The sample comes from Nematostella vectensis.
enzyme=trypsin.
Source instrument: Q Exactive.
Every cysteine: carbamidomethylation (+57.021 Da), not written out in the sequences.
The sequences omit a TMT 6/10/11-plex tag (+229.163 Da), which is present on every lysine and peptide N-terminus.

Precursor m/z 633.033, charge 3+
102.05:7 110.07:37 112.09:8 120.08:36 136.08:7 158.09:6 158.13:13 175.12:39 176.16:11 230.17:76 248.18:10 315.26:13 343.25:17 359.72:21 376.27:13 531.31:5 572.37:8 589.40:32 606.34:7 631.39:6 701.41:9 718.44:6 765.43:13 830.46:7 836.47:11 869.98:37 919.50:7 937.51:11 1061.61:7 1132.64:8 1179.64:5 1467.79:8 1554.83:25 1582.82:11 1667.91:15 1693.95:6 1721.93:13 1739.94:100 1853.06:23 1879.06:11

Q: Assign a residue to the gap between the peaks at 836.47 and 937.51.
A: gap=101.04; residue=threonine (T); residue mass=101.05

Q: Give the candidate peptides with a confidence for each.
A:
1. LSSTFATLEEGKR - firm

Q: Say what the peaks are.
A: Imm-E at 102.05; Imm-R-NH3 at 112.09; Imm-F at 120.08; y1-NH3 at 158.09; y1 at 175.12; whole tag at 230.17; a1 at 315.26; b1 at 343.25; y4 2+ at 359.72; y7 2+ at 531.31; y3-NH3 at 572.37; y3 at 589.40; y4-NH3 at 701.41; y4 at 718.44; b5 at 765.43; y5-NH3 at 830.46; b6 at 836.47; b7-H2O at 919.50; b7 at 937.51; y7 at 1061.61; y8 at 1132.64; b9 at 1179.64; y11 at 1467.79; y12 at 1554.83